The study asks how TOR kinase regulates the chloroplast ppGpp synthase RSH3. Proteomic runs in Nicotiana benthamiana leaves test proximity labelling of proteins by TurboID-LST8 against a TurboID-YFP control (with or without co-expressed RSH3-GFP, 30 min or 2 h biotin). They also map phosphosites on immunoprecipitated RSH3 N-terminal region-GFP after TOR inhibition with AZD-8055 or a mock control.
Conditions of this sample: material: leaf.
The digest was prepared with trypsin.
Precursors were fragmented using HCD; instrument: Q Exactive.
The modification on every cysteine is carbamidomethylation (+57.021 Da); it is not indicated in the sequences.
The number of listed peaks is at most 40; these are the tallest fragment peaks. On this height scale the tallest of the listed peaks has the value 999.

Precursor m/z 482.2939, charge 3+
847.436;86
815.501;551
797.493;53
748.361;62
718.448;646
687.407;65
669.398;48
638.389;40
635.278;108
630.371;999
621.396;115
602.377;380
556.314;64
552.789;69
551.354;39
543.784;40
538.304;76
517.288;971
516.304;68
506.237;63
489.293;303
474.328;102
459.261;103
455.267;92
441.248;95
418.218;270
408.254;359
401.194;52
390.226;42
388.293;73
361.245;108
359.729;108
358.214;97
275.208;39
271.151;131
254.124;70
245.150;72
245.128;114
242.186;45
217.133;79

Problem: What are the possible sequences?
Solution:
  NRFVLPPFLTLK [99%]

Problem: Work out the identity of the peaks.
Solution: b(5) (630.371), b(4) (517.288), y(6) (718.448), y(7) (815.501), a(5) (602.377), y(7)++ (408.254), a(4) (489.293), b(3) (418.218), b(2) (271.151), y(5) (621.396), int. PF (245.128), y(6)++ (359.729), y(3) (361.245), int. PFLT (459.261), y(4) (474.328), int. PFL (358.214), int. LPPF (455.267), int. PF-CO (217.133), b(2)-NH3 (254.124), int. PPFLT (556.314), y(7)-H2O (797.493), b(3)-NH3 (401.194), int. PPFLTL (669.398), y(2)-H2O (242.186), a(3) (390.226)

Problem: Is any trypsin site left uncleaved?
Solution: The count is 1, after R2.

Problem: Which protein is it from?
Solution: (S)-2-hydroxy-acid oxidase (LOC104245167, A0A1U7YAR6, Nicotiana sylvestris), residues 171 to 182; the same sequence is also encoded elsewhere (other genes: 3).